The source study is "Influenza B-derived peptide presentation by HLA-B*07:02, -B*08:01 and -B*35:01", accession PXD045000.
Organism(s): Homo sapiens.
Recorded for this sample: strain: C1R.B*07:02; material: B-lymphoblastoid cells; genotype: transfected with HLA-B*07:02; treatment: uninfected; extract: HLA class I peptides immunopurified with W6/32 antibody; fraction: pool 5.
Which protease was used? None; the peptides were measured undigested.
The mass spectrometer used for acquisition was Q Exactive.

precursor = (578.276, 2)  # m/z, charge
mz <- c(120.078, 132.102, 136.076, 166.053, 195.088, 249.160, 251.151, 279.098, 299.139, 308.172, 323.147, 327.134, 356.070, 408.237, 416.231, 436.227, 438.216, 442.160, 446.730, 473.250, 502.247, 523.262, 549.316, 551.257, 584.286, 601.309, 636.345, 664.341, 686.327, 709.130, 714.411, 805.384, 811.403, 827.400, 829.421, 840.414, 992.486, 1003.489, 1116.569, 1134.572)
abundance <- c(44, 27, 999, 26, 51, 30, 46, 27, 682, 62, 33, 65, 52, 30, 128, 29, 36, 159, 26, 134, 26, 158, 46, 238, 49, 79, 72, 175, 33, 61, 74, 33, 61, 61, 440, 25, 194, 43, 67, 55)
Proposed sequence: YYDLQGHLF
Match confidence: confident, 99%
Modified residues: none
Formula: C56H74N12O15
Theoretical neutral mass: 1154.5397 Da
Intensity explained: 69%
Observed mass: 1154.537 Da
Interpreted peaks: {"136.076": "imm. Y", "195.088": "internal-GH", "251.151": "internal-HL", "279.098": "internal-YD", "299.139": "a2", "308.172": "internal-GHL", "323.147": "internal-QGH", "327.134": "b2", "416.231": "y3", "436.227": "internal-LQGH", "442.160": "b3", "473.250": "y4", "584.286": "y5-NH3", "601.309": "y5", "811.403": "y7-H2O", "829.421": "y7", "992.486": "y8"}